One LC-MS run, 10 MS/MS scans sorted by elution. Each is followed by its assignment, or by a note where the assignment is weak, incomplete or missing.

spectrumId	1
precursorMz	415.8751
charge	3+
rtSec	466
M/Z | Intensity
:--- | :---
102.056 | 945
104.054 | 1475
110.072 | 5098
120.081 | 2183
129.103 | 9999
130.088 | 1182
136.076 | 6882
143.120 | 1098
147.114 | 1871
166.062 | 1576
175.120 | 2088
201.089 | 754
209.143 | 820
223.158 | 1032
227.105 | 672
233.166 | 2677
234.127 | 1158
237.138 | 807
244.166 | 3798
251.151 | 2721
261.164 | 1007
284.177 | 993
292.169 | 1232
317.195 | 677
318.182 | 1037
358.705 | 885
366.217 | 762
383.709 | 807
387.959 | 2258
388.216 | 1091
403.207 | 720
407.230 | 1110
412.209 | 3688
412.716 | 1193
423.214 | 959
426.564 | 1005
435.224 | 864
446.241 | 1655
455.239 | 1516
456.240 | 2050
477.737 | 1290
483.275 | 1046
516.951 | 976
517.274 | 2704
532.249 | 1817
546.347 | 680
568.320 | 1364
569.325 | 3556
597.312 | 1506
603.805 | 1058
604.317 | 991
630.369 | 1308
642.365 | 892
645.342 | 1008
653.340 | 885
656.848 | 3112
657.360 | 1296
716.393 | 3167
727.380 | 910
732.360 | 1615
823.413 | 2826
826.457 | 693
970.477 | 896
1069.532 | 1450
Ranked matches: {"YKMPENAQHK": "99%"}
What each peak is: imm. E at 102.056; imm. M at 104.054; imm. H at 110.072; y1-H2O at 129.103; y1-NH3 at 130.088; imm. Y at 136.076; y1 at 147.114; y2 at 284.177; b2 at 292.169; y7-H2O(2+) at 403.207; y7(2+) at 412.209; b3 at 423.214; y8(2+) at 477.737; y4 at 483.275; y5 at 597.312; y7 at 823.413

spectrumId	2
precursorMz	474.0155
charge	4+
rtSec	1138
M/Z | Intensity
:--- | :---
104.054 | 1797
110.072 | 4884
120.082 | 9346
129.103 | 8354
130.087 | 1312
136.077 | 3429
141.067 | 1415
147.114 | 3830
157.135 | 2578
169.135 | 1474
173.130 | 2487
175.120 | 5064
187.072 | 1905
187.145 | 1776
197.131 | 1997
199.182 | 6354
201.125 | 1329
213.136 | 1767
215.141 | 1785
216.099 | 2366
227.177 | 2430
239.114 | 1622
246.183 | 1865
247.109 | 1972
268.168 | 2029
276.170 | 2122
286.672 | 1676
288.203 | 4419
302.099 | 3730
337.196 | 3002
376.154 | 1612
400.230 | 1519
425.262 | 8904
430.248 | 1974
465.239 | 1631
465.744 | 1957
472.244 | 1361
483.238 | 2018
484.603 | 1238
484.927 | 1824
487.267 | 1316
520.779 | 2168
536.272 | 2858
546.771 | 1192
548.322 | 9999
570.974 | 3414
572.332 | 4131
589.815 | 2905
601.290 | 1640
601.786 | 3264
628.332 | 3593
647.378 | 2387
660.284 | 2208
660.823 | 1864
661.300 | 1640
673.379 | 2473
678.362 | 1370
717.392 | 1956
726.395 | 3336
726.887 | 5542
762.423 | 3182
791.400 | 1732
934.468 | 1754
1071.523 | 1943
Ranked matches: {"LLTNPVALHGDEKGW[+15.9949]VK": "70%", "something unlisted": "30%"}
What each peak is: imm. H at 110.072; y1-H2O at 129.103; y1-NH3 at 130.087; y1 at 147.114; a2 at 199.182; b2 at 227.177; y2 at 246.183; internal PVA at 268.168; internal GDE at 302.099; y3-H2O at 430.248; y13(3+) at 484.603; y4-H2O at 487.267; y9(2+) at 536.272; y11(2+) at 628.332; y13-H2O(2+) at 717.392; y13(2+) at 726.395; y6 at 762.423; y8 at 934.468; y9 at 1071.523

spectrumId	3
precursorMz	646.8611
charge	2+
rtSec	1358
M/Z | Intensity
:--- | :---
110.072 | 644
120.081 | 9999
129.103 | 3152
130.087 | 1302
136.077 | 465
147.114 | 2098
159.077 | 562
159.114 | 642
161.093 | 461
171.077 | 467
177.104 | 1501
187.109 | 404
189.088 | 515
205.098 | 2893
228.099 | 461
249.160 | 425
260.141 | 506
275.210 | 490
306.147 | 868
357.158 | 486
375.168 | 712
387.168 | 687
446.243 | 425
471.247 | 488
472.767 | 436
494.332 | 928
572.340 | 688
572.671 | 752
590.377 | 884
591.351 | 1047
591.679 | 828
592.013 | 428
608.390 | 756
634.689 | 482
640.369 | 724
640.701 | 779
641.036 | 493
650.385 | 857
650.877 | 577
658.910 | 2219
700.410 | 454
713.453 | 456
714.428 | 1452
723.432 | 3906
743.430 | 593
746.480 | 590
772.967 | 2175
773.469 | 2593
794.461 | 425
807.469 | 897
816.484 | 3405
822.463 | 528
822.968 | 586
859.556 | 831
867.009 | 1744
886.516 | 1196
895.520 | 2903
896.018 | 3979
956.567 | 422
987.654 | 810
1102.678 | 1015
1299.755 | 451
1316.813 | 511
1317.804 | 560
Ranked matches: {"IYAHAIYELAK isolated at M+1": "65%", "something unlisted": "35%"}
What each peak is: imm. H at 110.072; y1-H2O at 129.103; y1-NH3 at 130.087; imm. Y at 136.077; y1 at 147.114; a2 at 249.160; y8(2+) at 472.767; y7 at 807.469

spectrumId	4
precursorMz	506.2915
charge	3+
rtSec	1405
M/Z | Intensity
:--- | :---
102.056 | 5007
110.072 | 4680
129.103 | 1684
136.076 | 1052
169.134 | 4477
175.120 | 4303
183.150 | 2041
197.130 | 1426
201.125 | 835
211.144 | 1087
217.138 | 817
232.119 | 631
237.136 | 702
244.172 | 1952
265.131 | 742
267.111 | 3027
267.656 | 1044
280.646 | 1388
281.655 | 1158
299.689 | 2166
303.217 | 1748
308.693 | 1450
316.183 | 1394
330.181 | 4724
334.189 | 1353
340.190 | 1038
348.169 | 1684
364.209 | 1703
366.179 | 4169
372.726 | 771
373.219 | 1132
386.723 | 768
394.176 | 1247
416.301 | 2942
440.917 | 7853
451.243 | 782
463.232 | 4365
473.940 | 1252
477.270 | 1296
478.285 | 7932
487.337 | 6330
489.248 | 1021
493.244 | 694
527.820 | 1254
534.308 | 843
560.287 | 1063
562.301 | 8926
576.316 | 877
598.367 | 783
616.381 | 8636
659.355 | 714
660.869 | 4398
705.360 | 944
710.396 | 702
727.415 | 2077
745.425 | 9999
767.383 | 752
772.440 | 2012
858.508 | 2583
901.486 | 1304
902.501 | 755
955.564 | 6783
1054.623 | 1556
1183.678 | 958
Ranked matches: {"PVHEVPLEEALKR": "99%"}
What each peak is: imm. E at 102.056; imm. H at 110.072; a2 at 169.134; y1 at 175.120; internal PL-CO at 183.150; b2 at 197.130; internal PL at 211.144; b4(2+) at 232.119; internal VH at 237.136; y4(2+) at 244.172; internal HE at 267.111; b5(2+) at 281.655; y5-H2O(2+) at 299.689; y2 at 303.217; y5(2+) at 308.693; b3-H2O at 316.183; b6(2+) at 330.181; b3 at 334.189; internal PLE at 340.190; internal VHE-H2O at 348.169; y6-H2O(2+) at 364.209; internal VHE at 366.179; y6(2+) at 373.219; b7(2+) at 386.723; y3 at 416.301; y11(3+) at 440.917; b8(2+) at 451.243; b4 at 463.232; y12(3+) at 473.940; y8(2+) at 478.285; y4 at 487.337; y9(2+) at 527.820; a5 at 534.308; b5 at 562.301; y5-H2O at 598.367; y5 at 616.381; b6 at 659.355; y11(2+) at 660.869; y6-H2O at 727.415; y6 at 745.425; b7 at 772.440; y7 at 858.508; b8 at 901.486; y8 at 955.564; y9 at 1054.623; y10 at 1183.678

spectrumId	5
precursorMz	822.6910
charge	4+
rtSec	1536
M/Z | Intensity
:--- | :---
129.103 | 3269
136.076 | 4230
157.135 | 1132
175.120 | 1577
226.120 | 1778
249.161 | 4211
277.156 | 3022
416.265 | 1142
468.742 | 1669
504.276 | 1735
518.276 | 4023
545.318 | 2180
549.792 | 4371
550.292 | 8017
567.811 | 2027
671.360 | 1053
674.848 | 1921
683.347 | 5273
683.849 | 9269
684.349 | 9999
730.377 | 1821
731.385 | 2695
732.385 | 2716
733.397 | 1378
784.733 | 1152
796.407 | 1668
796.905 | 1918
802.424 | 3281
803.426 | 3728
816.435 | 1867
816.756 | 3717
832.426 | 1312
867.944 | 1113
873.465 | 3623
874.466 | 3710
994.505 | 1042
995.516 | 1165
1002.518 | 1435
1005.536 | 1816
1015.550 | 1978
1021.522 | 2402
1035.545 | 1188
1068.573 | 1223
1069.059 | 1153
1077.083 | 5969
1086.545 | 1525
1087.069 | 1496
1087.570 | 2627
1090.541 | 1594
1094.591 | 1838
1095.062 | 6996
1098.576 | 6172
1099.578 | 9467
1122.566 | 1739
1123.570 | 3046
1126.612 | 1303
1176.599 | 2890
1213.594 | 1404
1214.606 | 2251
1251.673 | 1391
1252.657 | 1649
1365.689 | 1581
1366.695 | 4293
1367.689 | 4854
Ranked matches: {"ALKM[+15.9949]HGGGPAVVPGRPIPEEYVNENLGLVEK isolated at M+1": "50%", "ALKMH[+15.9949]GGGPAVVPGRPIPEEYVNENLGLVEK isolated at M+1": "10%", "something unlisted": "40%"}
What each peak is (top candidate): y1-H2O at 129.103; imm. Y at 136.076; a2 at 157.135; b10(2+) at 468.742; b11(2+) at 518.276; b12(2+) at 567.811; y15(2+) at 873.465; b20(2+) at 1005.536; y9 at 1015.550; b11 at 1035.545; b21(2+) at 1087.069; b21(2+) M+1 at 1087.570; y20(2+) at 1126.612; y23-NH3(2+) at 1251.673

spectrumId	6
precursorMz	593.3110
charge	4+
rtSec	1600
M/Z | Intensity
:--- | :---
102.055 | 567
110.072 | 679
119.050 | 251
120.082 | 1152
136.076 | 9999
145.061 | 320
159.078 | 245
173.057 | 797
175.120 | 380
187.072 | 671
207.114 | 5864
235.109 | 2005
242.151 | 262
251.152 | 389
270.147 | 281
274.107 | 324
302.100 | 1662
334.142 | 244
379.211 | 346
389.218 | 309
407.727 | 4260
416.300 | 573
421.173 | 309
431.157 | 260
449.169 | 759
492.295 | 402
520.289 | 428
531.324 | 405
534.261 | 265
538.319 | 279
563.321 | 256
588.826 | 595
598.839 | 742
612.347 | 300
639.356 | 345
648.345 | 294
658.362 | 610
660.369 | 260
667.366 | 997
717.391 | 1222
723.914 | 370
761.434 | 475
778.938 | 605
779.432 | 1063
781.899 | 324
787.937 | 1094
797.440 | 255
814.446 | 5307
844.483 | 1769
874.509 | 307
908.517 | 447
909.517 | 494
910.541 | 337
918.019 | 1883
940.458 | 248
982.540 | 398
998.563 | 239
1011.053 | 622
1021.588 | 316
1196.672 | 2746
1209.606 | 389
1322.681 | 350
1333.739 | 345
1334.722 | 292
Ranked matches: {"YAN[+0.9840]GEFIQIHPTAIPGEDKLR": "95%"}
What each peak is: imm. E at 102.055; imm. H at 110.072; imm. F at 120.082; imm. Y at 136.076; internal N[+0.9840]G-CO at 145.061; internal AN[+0.9840]-CO at 159.078; internal N[+0.9840]G at 173.057; y1 at 175.120; internal AN[+0.9840] at 187.072; a2 at 207.114; b2 at 235.109; internal IQ at 242.151; internal IH at 251.152; internal PTA at 270.147; internal N[+0.9840]GE at 302.100; internal GEF at 334.142; internal QIH at 379.211; internal FIQ at 389.218; y7(2+) at 407.727; y3 at 416.300; internal N[+0.9840]GEF at 449.169; internal IQIH at 492.295; y4 at 531.324; y15(3+) at 563.321; y11(2+) at 598.839; y16(3+) at 612.347; y12-H2O(2+) at 658.362; y5 at 660.369; y12(2+) at 667.366; y6 at 717.391; y13(2+) at 723.914; y14-H2O(2+) at 778.938; y14-NH3(2+) at 779.432; y14(2+) at 787.937; y7 at 814.446; y15(2+) at 844.483; y8-H2O at 909.517; y16(2+) at 918.019; y17(2+) at 982.540; y9 at 998.563; y18(2+) at 1011.053; y11 at 1196.672; y12 at 1333.739

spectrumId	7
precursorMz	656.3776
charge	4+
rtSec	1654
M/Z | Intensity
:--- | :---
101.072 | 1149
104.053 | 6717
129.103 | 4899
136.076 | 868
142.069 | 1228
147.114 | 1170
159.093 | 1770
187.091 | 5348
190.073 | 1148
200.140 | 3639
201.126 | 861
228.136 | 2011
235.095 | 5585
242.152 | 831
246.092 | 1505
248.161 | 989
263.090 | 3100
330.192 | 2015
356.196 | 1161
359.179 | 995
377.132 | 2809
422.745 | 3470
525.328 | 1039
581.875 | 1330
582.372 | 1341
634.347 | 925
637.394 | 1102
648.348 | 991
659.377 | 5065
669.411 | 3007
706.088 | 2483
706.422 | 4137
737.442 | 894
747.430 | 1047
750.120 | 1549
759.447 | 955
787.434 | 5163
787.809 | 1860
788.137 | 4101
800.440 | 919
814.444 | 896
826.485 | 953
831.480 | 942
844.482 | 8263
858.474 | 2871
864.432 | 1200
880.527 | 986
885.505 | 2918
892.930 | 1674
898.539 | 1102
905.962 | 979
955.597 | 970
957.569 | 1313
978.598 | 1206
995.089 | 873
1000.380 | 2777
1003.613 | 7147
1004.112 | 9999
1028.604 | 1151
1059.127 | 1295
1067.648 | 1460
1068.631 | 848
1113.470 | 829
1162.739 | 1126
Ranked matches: {"QGFEIPGIALEATAEVNSLIAPLIR": "25%", "ALLAPQAEPLANYLRRGDDLALLK isolated at M+1": "5%", "something unlisted": "70%"}
What each peak is (top candidate): a1 at 101.072; y9-H2O at 978.598

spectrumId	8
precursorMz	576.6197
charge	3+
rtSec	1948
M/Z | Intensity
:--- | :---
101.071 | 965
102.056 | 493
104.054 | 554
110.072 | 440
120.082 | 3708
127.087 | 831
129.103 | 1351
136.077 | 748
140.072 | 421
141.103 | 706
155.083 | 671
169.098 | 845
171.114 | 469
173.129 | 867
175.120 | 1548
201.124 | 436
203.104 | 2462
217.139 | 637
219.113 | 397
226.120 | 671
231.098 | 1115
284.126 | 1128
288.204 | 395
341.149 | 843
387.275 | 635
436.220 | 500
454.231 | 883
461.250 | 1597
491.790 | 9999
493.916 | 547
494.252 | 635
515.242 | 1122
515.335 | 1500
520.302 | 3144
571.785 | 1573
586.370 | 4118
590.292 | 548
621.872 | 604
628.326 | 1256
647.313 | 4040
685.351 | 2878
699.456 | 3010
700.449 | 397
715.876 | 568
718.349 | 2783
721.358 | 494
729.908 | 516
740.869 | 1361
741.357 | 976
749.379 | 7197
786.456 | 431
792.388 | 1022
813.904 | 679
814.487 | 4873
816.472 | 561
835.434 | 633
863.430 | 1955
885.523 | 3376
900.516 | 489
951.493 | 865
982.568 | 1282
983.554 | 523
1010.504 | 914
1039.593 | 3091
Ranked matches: none found

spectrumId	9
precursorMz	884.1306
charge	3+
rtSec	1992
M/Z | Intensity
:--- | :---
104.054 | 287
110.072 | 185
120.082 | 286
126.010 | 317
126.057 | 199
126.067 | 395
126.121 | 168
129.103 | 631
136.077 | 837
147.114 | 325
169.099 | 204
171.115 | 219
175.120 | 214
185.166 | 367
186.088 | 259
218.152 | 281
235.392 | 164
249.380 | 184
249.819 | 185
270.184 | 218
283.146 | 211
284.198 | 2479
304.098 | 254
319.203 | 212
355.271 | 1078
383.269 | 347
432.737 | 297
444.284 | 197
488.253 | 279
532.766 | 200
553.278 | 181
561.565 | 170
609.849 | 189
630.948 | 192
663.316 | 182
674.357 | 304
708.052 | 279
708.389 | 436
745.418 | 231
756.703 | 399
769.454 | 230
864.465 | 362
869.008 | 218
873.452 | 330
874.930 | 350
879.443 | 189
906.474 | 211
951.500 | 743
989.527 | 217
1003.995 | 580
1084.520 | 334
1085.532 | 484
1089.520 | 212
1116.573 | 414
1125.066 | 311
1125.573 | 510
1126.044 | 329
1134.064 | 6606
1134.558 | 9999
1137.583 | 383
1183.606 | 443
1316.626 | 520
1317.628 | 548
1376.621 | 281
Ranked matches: {"LGLVPYGEIRDLQEDSPTLTYNR isolated at M+1": "90%"}
What each peak is: imm. Y at 136.077; b2 at 171.115; y1 at 175.120; internal GLV at 270.184; b3 at 284.198; a4 at 355.271; b4 at 383.269; y7(2+) at 432.737; y4 at 553.278; y7 at 864.465; y8 at 951.500; y17(2+) at 1003.995; y18(2+) at 1085.532; y19-H2O(2+) at 1125.066; y19-H2O(2+) M+1 at 1125.573; y19(2+) at 1134.064; y19(2+) M+1 at 1134.558; y20(2+) at 1183.606

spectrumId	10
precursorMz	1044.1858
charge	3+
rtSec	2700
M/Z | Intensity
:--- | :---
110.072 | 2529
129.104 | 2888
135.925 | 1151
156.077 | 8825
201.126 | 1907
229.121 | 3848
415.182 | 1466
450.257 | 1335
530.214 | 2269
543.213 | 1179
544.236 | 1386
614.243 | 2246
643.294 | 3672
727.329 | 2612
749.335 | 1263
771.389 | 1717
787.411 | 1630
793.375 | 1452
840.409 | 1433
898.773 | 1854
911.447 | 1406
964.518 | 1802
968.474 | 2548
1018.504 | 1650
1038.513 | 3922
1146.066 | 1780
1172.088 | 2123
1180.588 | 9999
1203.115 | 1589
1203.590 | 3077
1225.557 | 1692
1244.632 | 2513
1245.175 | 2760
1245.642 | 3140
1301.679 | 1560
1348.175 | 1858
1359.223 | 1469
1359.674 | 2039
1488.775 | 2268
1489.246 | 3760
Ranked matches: {"VEADDLKPLDNLLNVQQYEALLAEEEH + a sodium ion in place of a proton (+21.982 Da) (site open)": "40%", "something unlisted": "60%"}
What each peak is: imm. H at 110.072; y1 at 156.077; a2 at 201.126; b2 at 229.121; b4 at 415.182; b5 at 530.214; y4 at 543.213; y5 at 614.243; b6 at 643.294; y6 at 727.329; b7 at 771.389; y7 at 840.409; y8 at 911.447; p-NH3(3+) at 1038.513; b20(2+) at 1146.066; y20(2+) at 1180.588; y10 at 1225.557; y21(2+) at 1244.632

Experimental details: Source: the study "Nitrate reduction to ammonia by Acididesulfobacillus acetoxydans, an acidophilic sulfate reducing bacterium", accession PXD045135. Sample: Acididesulfobacillus acetoxydans. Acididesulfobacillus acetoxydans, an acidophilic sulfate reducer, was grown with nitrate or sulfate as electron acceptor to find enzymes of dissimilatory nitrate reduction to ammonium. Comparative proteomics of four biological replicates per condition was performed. Cells sonicated, proteins reduced, alkylated, captured by protein aggregation capture, trypsin digested, C8 cleanup; nanoLC EASY-nLC1000 C18 50 min gradient, Orbitrap Exploris 480 DDA, MaxQuant LFQ. Conditions of this sample: strain: DSM 29876; material: cells; medium: anoxic basal medium with glycerol and yeast extract; time: mid-exponential phase; treatment: nitrate as electron acceptor (20 mM nitrate). Digested with trypsin. Fragmentation: HCD; instrument: Orbitrap Exploris 480.